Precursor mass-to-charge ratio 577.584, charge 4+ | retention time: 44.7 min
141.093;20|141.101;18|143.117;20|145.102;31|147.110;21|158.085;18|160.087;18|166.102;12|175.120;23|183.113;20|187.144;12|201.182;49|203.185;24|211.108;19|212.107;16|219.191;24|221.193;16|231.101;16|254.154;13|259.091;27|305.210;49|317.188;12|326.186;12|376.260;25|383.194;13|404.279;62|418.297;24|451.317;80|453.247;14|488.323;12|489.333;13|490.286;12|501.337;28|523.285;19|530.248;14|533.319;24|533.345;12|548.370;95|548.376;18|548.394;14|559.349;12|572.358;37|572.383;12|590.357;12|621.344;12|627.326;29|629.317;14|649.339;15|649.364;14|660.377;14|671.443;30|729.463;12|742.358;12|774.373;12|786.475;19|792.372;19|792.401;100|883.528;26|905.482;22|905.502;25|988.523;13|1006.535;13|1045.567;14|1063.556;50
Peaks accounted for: {"y1+ +K(itraq8)": 451.317, "y2+ +P": 548.370, "b1+ +(itraq8)-V": 404.279, "b2+ +E": 533.319, "b5+ +GSD": 792.401, "b6+ +I": 905.482, "b7+ +T": 1006.535, "b8+ +G": 1063.556, "b7-H2O+": 988.523, "intact tag": 305.210}
ID: (itraq8)-VEGSDITGIEEIVIPK(itraq8)
Estimated probability: 99%
Modifications: an iTRAQ 8-plex tag on the N-terminus and an iTRAQ 8-plex tag on K16
Formula: C89[13C]14H175N23[15N]2O33
Intensity explained: 34%
Backbone bonds with an ion: 8 of 15
Neutral mass: 2306.307 Da

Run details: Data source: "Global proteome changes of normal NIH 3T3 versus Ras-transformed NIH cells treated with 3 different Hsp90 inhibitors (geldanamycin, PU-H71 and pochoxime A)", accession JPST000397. The sample was sourced from Mus musculus. Recorded for this sample: material: cultured fibroblast cells; time: 24 h treatment; medium: DMEM with 10% fetal bovine serum; mixed in run: normal NIH-3T3 and Ras-transformed NIH-3T3 cells treated with vehicle (DMSO), geldanamycin, PU-H71 or pochoxime A. The proteins underwent trypsin digestion. Spectrometer: TripleTOF 5600.